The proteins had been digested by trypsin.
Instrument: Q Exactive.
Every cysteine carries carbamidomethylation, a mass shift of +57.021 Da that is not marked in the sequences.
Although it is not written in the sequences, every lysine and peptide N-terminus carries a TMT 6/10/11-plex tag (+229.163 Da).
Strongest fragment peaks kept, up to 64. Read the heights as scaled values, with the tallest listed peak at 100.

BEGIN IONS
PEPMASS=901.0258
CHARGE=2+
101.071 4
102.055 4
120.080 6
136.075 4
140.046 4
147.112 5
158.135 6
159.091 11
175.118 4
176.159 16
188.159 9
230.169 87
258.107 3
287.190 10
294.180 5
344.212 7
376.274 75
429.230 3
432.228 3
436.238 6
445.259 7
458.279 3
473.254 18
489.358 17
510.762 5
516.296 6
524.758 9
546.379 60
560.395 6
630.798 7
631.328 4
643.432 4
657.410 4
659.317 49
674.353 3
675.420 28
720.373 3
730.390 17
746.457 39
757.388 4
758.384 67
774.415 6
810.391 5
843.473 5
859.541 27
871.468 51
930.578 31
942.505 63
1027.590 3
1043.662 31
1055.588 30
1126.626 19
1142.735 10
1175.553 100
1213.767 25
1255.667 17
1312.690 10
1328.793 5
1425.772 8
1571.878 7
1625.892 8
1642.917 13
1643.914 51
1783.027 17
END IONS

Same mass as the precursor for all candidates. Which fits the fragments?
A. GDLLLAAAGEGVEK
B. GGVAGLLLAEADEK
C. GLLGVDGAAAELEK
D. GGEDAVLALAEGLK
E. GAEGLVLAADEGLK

Candidate D.

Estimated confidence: high
Fragment assignments: [(102.055, "Imm-E"), (230.169, "tag ion"), (258.107, "AEG internal"), (287.190, "b1"), (344.212, "b2"), (376.274, "y1"), (445.259, "a3"), (473.254, "b3"), (489.358, "y2"), (546.379, "y3"), (657.410, "y4-H2O"), (659.317, "b5"), (675.420, "y4"), (730.390, "a6"), (746.457, "y5"), (758.384, "b6"), (843.473, "a7"), (859.541, "y6"), (871.468, "b7"), (930.578, "y7"), (942.505, "b8"), (1027.590, "a9"), (1043.662, "y8"), (1055.588, "b9"), (1126.626, "b10"), (1142.735, "y9"), (1213.767, "y10"), (1255.667, "b11"), (1312.690, "b12"), (1328.793, "y11"), (1425.772, "b13")]